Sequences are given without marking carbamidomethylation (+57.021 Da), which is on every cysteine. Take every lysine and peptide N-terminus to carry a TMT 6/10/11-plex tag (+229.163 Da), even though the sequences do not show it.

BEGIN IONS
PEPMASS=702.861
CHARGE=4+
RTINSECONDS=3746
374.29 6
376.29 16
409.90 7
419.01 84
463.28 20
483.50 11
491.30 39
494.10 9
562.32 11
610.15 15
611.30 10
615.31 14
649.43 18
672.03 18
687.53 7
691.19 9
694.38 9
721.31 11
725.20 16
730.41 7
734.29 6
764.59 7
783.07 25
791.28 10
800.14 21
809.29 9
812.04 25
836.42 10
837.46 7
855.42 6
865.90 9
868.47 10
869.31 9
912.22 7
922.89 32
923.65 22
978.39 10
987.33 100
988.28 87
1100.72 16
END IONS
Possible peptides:
1. QDLITCLDTASNFLEPEFSK with a sodium ion in place of a proton (+21.982 Da) (unlocalised)	about even
Precursor neutral mass: 2807.415 Da
Labelled peaks: 987.33 (y6), 419.01 (y5^2+), 463.28 (y2), 672.03 (b10-H2O^2+), 725.20 (y10^2+), 376.29 (y1), 610.15 (y3), 721.31 (y4-H2O), 868.47 (y13^2+), 836.42 (y5), 837.46 (y5 iso1), 855.42 (b13^2+)

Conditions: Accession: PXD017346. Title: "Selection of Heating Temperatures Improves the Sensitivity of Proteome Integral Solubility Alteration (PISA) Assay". Sample origin: Homo sapiens. Lysates reduced (TCEP), alkylated (iodoacetamide), SP3 on-bead Lys-C/trypsin digestion, TMT labelling, pooling, high-pH reversed-phase fractionation into 24 fractions; LC-MS/MS with FAIMS on Orbitrap Fusion. Cleaved with trypsin. Instrument: Orbitrap Fusion (fragmentation by CID). The fragment scans are low resolution (about ±0.5 m/z).